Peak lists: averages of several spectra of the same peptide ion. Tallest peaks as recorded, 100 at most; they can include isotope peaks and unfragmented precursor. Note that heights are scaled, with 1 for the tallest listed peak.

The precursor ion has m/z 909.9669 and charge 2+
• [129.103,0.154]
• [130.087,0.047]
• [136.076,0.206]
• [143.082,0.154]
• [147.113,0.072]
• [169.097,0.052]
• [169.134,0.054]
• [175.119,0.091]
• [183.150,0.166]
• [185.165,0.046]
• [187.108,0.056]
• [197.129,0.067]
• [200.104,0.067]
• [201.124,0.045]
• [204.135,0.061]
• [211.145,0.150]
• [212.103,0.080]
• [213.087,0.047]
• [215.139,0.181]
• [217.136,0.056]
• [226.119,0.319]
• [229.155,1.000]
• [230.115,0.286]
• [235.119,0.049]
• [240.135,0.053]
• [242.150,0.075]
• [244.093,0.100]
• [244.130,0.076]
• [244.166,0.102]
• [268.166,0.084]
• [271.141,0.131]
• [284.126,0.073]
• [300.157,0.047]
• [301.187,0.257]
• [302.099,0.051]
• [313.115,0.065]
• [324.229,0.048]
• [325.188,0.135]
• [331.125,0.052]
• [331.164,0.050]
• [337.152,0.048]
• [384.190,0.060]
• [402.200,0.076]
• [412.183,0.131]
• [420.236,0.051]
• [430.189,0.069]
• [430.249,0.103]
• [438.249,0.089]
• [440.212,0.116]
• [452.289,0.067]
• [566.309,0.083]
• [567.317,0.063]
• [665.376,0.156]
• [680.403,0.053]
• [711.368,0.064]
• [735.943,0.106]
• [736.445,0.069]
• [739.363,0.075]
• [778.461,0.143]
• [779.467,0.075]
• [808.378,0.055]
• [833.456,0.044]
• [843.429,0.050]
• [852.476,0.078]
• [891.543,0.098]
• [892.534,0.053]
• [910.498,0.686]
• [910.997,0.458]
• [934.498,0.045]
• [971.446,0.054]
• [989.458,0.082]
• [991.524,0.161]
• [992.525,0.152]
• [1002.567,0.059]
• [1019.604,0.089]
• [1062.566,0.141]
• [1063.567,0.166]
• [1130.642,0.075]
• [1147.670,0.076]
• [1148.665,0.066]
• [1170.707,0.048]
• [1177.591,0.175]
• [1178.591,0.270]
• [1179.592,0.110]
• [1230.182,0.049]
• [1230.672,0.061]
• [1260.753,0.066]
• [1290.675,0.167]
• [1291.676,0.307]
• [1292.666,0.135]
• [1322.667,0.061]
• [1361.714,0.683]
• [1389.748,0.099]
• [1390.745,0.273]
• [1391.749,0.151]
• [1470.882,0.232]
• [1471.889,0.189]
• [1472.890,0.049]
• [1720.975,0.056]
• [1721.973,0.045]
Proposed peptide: AGDSVVLDAGTTMIELAR
Posterior probability: 90%
PTMs: none
Bond coverage: 10 of 17
Stretches of unproven order: A1-D3, T12-A17
Peak assignments: y11 at 1177.59; y12 at 1290.68; y10 M+1 at 1063.57; y9 at 991.52; y9 M+1 at 992.53; y10 at 1062.57; b5-H2O at 412.18; b3 at 244.09; y13 at 1389.75; y1 at 175.12; a5 at 402.20; b8-H2O at 739.36; b5 at 430.19; b4-H2O at 313.12; b4 at 331.13; y8 at 934.50; y7 at 833.46

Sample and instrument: Biological source: Escherichia coli. Precursors were fragmented using HCD.